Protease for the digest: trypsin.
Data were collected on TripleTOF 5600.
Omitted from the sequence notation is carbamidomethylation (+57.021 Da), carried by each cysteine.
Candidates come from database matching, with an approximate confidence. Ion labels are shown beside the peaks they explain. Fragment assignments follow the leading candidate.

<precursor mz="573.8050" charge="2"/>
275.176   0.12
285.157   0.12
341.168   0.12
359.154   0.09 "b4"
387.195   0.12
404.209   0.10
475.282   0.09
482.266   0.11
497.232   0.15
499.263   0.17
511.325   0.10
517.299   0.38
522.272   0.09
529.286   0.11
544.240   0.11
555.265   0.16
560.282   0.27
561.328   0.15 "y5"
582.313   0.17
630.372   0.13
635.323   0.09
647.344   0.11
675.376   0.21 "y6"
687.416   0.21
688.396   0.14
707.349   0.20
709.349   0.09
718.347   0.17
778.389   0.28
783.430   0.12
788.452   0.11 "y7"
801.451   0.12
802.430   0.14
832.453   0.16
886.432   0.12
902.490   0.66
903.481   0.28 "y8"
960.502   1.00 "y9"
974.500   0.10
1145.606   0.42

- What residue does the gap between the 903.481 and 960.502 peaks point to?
  Observed 57.021, residue mass 57.021, matched to glycine (G).

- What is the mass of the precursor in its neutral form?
  Using (m/z − 1.00728) × 2, the mass is 1145.595 Da.

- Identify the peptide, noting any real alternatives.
  SVGDLNSVDLK
Probability: 0.99

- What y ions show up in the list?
  y5, y6, y7, y8 and y9.

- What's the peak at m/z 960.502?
  The peak at m/z 960.502 is assigned to y9, which represents the last 9 residues (GDLNSVDLK), charge 1+.

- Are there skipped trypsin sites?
  It has none.